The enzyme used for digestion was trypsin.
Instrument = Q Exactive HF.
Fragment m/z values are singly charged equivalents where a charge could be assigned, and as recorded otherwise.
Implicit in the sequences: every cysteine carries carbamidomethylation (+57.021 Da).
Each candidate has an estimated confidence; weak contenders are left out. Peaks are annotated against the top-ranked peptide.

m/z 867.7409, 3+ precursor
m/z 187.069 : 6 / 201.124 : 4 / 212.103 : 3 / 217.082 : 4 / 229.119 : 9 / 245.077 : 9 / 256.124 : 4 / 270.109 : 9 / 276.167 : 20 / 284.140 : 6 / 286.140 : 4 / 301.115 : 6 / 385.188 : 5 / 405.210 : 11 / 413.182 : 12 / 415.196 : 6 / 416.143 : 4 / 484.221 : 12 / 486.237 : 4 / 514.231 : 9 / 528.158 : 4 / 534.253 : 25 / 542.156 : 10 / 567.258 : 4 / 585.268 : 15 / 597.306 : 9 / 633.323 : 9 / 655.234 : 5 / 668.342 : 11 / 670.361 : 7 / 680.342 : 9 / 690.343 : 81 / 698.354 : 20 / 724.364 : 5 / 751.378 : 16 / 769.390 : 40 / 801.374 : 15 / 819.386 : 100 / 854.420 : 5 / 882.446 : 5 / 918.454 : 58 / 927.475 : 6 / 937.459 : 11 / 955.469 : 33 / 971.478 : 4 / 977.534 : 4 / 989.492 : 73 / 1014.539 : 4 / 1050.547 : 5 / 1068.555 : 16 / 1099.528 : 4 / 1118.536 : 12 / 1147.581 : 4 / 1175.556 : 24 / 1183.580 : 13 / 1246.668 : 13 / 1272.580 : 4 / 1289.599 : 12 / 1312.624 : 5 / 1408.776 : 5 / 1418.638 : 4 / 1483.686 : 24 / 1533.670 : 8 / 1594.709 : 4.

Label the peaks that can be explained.
276.17  y_2 +TR
405.21  y_3 +E
534.25  y_4 +E
633.32  y_5 +V
690.34  y_6 +G
819.39  y_7 +E
918.45  y_8 +V
989.49  y_9 +A
1118.54  y_10 +E
1175.56  y_11 +G
1289.60  y_12 +N
1418.64  y_13 +E
1533.67  y_14 +D
385.19  b_3 +TPW
514.23  b_4 +E
585.27  b_5 +A
698.35  b_6 +L
769.39  b_7 +A
955.47  b_8 +W
1068.56  b_9 +L
1183.58  b_10 +D
1312.62  b_11 +E
1483.69  b_13 +NG
801.37  y_7-H2O
971.48  y_9-H2O
1272.58  y_12-NH3
567.26  b_5-H2O
680.34  b_6-H2O
751.38  b_7-H2O
937.46  b_8-H2O
1050.55  b_9-H2O
1594.71  b_14-H2O
486.24  a_4
670.36  a_6
927.48  a_8
201.12  int LD-CO
217.08  int DE-CO
229.12  int LD
245.08  int DE
284.14  int PW
286.14  int VEG
301.12  int ENG
413.18  int PWE
415.20  int WLD
416.14  int DENG
484.22  int PWEA
597.31  int PWEAL
668.34  int PWEALA

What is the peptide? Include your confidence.
TPWEALAWLDENGEAVEGVEETR (0.99)

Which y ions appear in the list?
y2, y3, y4, y5, y6, y7, y8, y9, y10, y11, y12, y13 and y14.

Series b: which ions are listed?
b3, b4, b5, b6, b7, b8, b9, b10, b11 and b13.

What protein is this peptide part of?
DUF885 domain-containing protein (SRIMR7_37235, A0ABY3ZEA7), residues 284 to 306.